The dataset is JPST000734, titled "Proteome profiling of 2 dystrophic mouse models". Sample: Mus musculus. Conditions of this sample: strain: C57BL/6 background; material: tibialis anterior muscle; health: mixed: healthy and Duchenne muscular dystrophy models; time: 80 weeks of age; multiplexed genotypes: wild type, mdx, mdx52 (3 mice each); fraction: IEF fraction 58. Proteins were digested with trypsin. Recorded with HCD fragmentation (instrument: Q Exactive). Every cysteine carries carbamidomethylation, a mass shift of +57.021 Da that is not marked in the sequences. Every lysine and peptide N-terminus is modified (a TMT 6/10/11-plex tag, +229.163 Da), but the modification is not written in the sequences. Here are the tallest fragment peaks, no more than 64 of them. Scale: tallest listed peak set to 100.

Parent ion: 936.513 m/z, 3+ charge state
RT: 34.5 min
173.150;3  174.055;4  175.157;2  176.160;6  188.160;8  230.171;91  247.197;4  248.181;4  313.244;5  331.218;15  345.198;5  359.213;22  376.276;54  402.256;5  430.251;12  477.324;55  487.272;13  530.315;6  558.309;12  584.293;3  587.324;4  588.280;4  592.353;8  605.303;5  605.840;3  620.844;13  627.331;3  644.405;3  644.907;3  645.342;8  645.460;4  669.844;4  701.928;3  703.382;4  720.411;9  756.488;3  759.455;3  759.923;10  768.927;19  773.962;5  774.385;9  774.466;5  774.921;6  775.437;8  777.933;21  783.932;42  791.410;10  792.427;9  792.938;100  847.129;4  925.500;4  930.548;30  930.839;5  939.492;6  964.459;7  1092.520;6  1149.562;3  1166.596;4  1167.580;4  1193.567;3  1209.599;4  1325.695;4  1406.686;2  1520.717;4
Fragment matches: 230.171: tag ion; 331.218: a1; 359.213: b1; 376.276: y1; 402.256: a2; 430.251: b2; 477.324: y2; 487.272: b3; 530.315: a4; 558.309: b4; 592.353: y3; 627.331: b5-H2O; 644.405: y7^2; 644.907: y7^2 iso1; 645.342: b5; 703.382: y4-NH3; 720.411: y4; 774.385: b6; 930.548: y6; 930.839: parent-NH3^3; 939.492: b13^2; 964.459: b7; 1092.520: b8; 1193.567: b9; 1406.686: b11; 1520.717: b12
Proposed peptides:
1) EAGASEW(+3.99)QTVNNKPIQDTK: 90%
Molecular formula: C113[13C]12H202N29[15N]3O40; Bond coverage: 16 of 18; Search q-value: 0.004; Protein: Myomesin-3 (Myom3, A2ABU4); Protein's organism: Mus musculus